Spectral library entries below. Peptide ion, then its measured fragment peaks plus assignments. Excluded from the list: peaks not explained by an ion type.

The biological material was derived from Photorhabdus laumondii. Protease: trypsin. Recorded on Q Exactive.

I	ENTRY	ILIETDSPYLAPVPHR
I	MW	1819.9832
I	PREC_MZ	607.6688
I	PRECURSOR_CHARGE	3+
mz;relative abundance;Ion
605.352;1.00;y5
409.231;0.45;y3
676.389;0.43;y6
199.181;0.42;a2
227.176;0.37;b2
1049.590;0.20;y9
789.475;0.19;y7
175.119;0.12;y1
136.076;0.12;imm(Y)
243.134;0.10;int(IE)
169.134;0.10;int(PV-CO)
1032.526;0.10;b9
303.179;0.09;y5^2+
772.409;0.09;b7
392.204;0.07;y3-NH3
215.139;0.07;int(IE-CO)
754.398;0.07;b7-H2O
197.129;0.06;int(PV)
261.123;0.06;int(PY)
374.207;0.06;int(PYL)
952.539;0.05;y8
508.301;0.05;y4
1136.625;0.05;y10
233.129;0.05;int(PY-CO)
1352.698;0.04;y12
525.299;0.04;y9^2+
1251.652;0.04;y11
1014.512;0.03;b9-H2O
445.244;0.03;int(PYLA)
869.464;0.03;b8
340.259;0.03;b3
205.119;0.03;y3^2+
338.698;0.03;y6^2+
304.115;0.03;int(TDS)
588.326;0.02;y5-NH3
356.220;0.02;int(LIE)
469.301;0.02;b4
433.157;0.02;int(ETDS)
685.375;0.02;b6
235.119;0.02;int(PH)
169.097;0.02;int(AP)
348.156;0.02;int(SPY)
532.278;0.02;y14^3+
346.124;0.02;int(ETD)
459.208;0.02;int(IETD)
217.082;0.02;int(TD)
Estimated confidence: 0.99

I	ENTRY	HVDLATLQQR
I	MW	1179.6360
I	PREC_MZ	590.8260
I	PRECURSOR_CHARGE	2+
mz;relative abundance;Ion
944.516;1.00;y8
209.140;0.89;a2
110.072;0.87;imm(H)
237.135;0.65;b2
1043.585;0.32;y9
829.489;0.22;y7
716.405;0.17;y6
352.162;0.13;b3
645.369;0.13;y5
334.151;0.08;b3-H2O
175.119;0.07;y1
465.247;0.06;b4
581.822;0.05;precursor-H2O^2+
86.097;0.05;imm(L/I)
536.283;0.05;b5
431.236;0.04;y3
544.322;0.03;y4
927.499;0.03;y8-NH3
437.256;0.03;a4
286.149;0.02;y2-NH3
303.178;0.02;y2
637.333;0.02;b6
414.212;0.02;y3-NH3
926.511;0.01;y8-H2O
619.320;0.01;b6-H2O
101.072;0.01;imm(Q)
750.416;0.01;b7
699.384;0.01;y6-NH3
Estimated confidence: 0.99

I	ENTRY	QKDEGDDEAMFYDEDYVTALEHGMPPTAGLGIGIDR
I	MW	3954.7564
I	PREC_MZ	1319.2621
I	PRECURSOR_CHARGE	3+
mz;relative abundance;Ion
1166.655;1.00;y12
1313.592;0.62;precursor-NH3^3+
1354.718;0.29;y14
1313.261;0.18;precursor-H2O^3+
1491.777;0.16;y15
583.830;0.14;y12^2+
1387.060;0.12;b24-NH3^2+
1419.181;0.11;y26^2+
746.391;0.11;y15^2+
1620.819;0.11;y16
1345.653;0.09;y25^2+
1297.695;0.09;y13
1484.696;0.09;y27^2+
771.282;0.08;b7-NH3
1069.604;0.08;y11
1321.533;0.07;b23-NH3^2+
1520.225;0.07;y28^2+
800.463;0.07;y8
1395.566;0.07;b24^2+
656.255;0.07;b6-NH3
1206.599;0.06;y23^2+
1102.404;0.06;b10-NH3
971.365;0.06;b9-NH3
1264.122;0.06;y24^2+
1584.743;0.06;y29^2+
1386.562;0.06;b24-H2O^2+
630.358;0.06;y6
788.305;0.05;b7
1249.475;0.05;b11-NH3
460.251;0.05;y4
1119.426;0.05;b10
1850.310;0.05;y34^2+
1642.260;0.05;y30^2+
372.188;0.05;b3
355.161;0.05;b3-NH3
1733.901;0.05;y17
1728.277;0.04;y32^2+
900.327;0.04;b8-NH3
770.295;0.04;b7-H2O
1905.999;0.04;y19
1293.020;0.04;b22-NH3^2+
1266.495;0.04;b11
988.385;0.04;b9
673.278;0.04;b6
1771.633;0.04;b15-NH3
1330.047;0.04;b23^2+
484.204;0.04;b4-NH3
1101.414;0.03;b10-H2O
501.230;0.03;b4
871.505;0.03;y9
917.344;0.03;b8
655.268;0.03;b6-H2O
1412.528;0.03;b12-NH3
1527.562;0.03;b13-NH3
902.976;0.03;y18^2+
Estimated confidence: 0.99